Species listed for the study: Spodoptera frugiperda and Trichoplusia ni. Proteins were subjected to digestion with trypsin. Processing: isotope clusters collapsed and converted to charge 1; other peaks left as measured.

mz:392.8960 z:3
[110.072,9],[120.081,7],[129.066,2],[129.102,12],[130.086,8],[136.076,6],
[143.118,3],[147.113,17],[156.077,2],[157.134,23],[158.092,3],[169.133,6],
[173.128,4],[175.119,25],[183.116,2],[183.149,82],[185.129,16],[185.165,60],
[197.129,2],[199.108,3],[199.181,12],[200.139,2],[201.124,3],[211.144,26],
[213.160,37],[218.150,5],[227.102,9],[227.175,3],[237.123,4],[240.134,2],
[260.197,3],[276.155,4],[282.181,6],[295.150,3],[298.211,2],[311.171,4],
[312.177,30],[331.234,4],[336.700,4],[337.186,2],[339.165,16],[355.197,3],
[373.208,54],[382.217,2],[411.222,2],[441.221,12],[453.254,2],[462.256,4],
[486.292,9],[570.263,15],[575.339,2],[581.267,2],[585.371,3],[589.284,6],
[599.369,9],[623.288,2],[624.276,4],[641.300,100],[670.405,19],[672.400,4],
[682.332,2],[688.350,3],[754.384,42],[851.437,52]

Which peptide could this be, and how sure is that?
* VLIPIAEEHR, probability 99%

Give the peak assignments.
175.12: y1
312.18: y2
441.22: y3
570.26: y4
641.30: y5
754.38: y6
851.44: y7
213.16: b2
158.09: y1-NH3
295.15: y2-NH3
623.29: y5-H2O
624.28: y5-NH3
185.17: a2
157.13: internal IA-CO
183.15: internal IP-CO
185.13: internal IA
199.18: internal LI-CO
211.14: internal IP
227.18: internal LI
282.18: internal PIA
411.22: internal PIAE
110.07: imm(H)

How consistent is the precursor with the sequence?
m/z (calc) = 392.8960; error = -0.1 ppm.